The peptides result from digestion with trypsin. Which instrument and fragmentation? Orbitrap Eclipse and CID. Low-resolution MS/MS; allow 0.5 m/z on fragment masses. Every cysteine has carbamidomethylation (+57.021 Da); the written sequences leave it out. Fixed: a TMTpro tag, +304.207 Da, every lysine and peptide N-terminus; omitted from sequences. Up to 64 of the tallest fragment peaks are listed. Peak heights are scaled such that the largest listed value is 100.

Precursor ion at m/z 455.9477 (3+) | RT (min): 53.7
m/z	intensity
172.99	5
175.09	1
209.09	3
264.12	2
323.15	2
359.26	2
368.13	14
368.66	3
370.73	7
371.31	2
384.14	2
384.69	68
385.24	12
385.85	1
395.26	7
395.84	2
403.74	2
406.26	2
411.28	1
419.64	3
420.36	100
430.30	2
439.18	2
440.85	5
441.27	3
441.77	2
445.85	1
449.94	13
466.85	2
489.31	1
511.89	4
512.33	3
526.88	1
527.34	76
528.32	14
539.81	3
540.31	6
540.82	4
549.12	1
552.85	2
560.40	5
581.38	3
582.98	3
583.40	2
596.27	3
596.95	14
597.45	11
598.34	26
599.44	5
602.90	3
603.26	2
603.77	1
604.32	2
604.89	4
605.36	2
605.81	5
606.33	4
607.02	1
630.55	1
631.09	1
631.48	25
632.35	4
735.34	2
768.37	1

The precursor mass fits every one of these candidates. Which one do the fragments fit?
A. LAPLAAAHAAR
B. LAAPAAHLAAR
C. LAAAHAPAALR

It is C, LAAAHAPAALR. b and y ions that find a matching peak: 5 for A, 7 for B and 18 for C.

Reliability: 0.99
Peak annotations: 368.13 [y7²⁺] | 384.69 [b5²⁺] | 403.74 [y8²⁺] | 420.36 [b6²⁺] | 449.94 [parent-H2O³⁺] | 527.34 [y5] | 528.32 [y5 M+1] | 539.81 [b9²⁺] | 560.40 [b3] | 598.34 [y6] | 599.44 [y6 M+1] | 631.48 [b4] | 632.35 [b4 M+1] | 735.34 [y7]